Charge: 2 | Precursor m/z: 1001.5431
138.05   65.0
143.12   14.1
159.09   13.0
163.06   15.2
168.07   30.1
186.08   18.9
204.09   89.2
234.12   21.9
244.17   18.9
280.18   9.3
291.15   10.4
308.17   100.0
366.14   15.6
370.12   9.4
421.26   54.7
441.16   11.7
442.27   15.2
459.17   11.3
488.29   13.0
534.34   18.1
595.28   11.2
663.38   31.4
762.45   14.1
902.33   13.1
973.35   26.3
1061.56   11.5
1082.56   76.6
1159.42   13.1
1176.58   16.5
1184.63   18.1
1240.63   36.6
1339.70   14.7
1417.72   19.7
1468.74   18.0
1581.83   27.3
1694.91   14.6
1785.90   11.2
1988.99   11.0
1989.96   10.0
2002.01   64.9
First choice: [+57.0215]-LHIIEVGTPPTGNQPFPK 0.20; else LH[+57.0215]IIEVGTPPTGNQPFPK 0.15
These differ only in where the modification sits.
Observed mass: 2001.072 Da
Fragment annotation, assuming the first:
138.05   65.0 ?
143.12   14.1 a1
159.09   13.0 ?
163.06   15.2 ?
168.07   30.1 ?
186.08   18.9 ?
204.09   89.2 ?
234.12   21.9 ?
244.17   18.9 y2
280.18   9.3 a2
291.15   10.4 ?
308.17   100.0 b2
366.14   15.6 ?
370.12   9.4 ?
421.26   54.7 b3
441.16   11.7 ?
442.27   15.2 ?
459.17   11.3 ?
488.29   13.0 y4
534.34   18.1 b4
595.28   11.2 int(PPTGNQ)
663.38   31.4 b5
762.45   14.1 b6
902.33   13.1 ?
973.35   26.3 ?
1061.56   11.5 ?
1082.56   76.6 y10
1159.42   13.1 ?
1176.58   16.5 ?
1184.63   18.1 ?
1240.63   36.6 y12
1339.70   14.7 y13
1417.72   19.7 ?
1468.74   18.0 y14
1581.83   27.3 y15
1694.91   14.6 y16
1785.90   11.2 ?
1988.99   11.0 ?
1989.96   10.0 ?
2002.01   64.9 ?

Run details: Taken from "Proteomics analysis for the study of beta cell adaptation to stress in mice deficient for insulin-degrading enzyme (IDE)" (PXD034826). Sample source (organism): Mus musculus. Digestion: trypsin. Instrument of acquisition: timsTOF. Where isotope peaks gave a fragment's charge, it was converted to its singly charged m/z.